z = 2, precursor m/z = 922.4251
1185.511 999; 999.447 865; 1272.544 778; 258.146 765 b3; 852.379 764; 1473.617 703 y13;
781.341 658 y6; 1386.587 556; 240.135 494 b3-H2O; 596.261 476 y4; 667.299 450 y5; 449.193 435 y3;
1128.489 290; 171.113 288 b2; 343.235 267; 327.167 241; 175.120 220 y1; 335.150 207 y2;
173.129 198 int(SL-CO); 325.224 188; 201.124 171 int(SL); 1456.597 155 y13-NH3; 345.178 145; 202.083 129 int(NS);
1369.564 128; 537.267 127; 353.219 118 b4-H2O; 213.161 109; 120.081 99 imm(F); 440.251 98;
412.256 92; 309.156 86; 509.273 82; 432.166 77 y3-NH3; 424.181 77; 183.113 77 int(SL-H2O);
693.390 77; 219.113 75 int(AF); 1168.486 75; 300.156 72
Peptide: IGSLANSGEFSNAFNC(cam)R (confidence 99%)
Mods: carbamidomethylation on C16; Formula: C77H118N24O27S; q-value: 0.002; Measured neutral mass: 1842.836 Da; Peptide ends: one end was not made by the enzyme

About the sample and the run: This sample is of Actinia fragacea origin. Conditions of this sample: extract: SDT buffer protein extract, trypsin digest. Protein cleavage by trypsin. Data were collected with HCD fragmentation on Q Exactive HF.